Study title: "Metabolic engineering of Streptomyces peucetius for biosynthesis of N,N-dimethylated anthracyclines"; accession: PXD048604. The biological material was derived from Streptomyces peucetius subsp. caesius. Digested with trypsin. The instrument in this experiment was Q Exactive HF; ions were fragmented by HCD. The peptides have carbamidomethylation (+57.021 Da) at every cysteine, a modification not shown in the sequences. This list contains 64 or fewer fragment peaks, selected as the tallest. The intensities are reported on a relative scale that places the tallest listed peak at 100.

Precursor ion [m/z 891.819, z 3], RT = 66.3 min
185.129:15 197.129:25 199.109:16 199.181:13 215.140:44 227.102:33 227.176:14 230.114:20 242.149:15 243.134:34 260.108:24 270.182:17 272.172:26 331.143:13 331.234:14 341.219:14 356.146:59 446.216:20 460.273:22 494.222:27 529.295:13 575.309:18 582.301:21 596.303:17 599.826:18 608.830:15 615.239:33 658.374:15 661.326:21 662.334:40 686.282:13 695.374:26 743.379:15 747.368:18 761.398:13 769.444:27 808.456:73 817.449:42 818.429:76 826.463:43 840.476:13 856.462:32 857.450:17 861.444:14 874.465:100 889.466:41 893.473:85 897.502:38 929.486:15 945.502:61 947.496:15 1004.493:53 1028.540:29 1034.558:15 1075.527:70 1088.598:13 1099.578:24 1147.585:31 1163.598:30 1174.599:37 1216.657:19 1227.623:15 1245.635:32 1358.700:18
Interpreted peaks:
mz,ion
331.23,y3 +ALK
460.27,y4 +E
575.31,y5 +D
662.33,y6 +S
761.40,y7 +V
818.43,y8 +G
889.47,y9 +A
1004.49,y10 +D
1075.53,y11 +A
1174.60,y12 +V
1245.64,y13 +A
1358.70,y14 +L
243.13,b2 +EL
840.48,b8
1088.60,b10 +FT
1216.66,b11 +Q
608.83,b11(2+)
658.37,b12(2+) +V
743.38,y7-H2O
1227.62,y13-H2O
599.83,b11-H2O(2+)
826.46,b16-H2O(2+)
1163.60,b23-NH3(2+)
215.14,a2
242.15,int. AVA
341.22,int. QVL
Putative IDs:
1. ELLGKEGLFTQVLAVADAGVSDEALK [0.99]
Monoisotopic mass: 2672.4273 Da | Explained intensity: 40% | Measured neutral mass: 2672.435 Da | Stretches of unproven order: E1-L2, L3-L8, F9-T10, A24-K26